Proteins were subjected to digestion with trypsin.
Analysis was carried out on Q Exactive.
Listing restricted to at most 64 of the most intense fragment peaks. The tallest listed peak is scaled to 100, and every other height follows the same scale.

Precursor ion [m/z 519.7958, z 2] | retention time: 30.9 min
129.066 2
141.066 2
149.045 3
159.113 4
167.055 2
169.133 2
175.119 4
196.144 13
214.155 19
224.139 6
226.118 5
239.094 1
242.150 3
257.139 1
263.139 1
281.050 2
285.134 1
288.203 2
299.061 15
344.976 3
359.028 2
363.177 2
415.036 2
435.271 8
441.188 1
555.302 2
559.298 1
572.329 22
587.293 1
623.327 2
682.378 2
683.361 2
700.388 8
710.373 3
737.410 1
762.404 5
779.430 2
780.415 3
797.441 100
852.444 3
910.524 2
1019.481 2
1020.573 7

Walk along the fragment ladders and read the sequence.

The neutral mass calculated from the precursor m/z 519.7958 and charge 2+ is 1037.577 Da.

Stepping through the y ions from the C-terminus, beginning from water plus a proton (19.018):
y1 175.119: +156.101 = R
y2 288.203: +113.084 = L/I
y3 435.271: +147.068 = F
y4 572.329: +137.058 = H
y5 700.388: +128.059 = Q
y6 797.441: +97.053 = P
y7 910.524: +113.083 = L/I
What remains between the final y ion and the whole peptide (MH+)? 128.06 = Q

The assignment is QLPQHFIR, and calculation gives its mass as 1037.577 Da. Telling L from I takes more than these masses.

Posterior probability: 99%
Fragment matches: 175.12 (y(1)); 288.20 (y(2)); 435.27 (y(3)); 572.33 (y(4)); 700.39 (y(5)); 797.44 (y(6)); 910.52 (y(7)); 242.15 (b(2)); 555.30 (y(4)-NH3); 683.36 (y(5)-NH3); 780.42 (y(6)-NH3); 224.14 (b(2)-H2O); 587.29 (b(5)-NH3); 214.16 (a(2)); 226.12 (int. PQ); 257.14 (int. HF-CO); 285.13 (int. HF); 363.18 (int. PQH); 623.33 (int. PQHFI)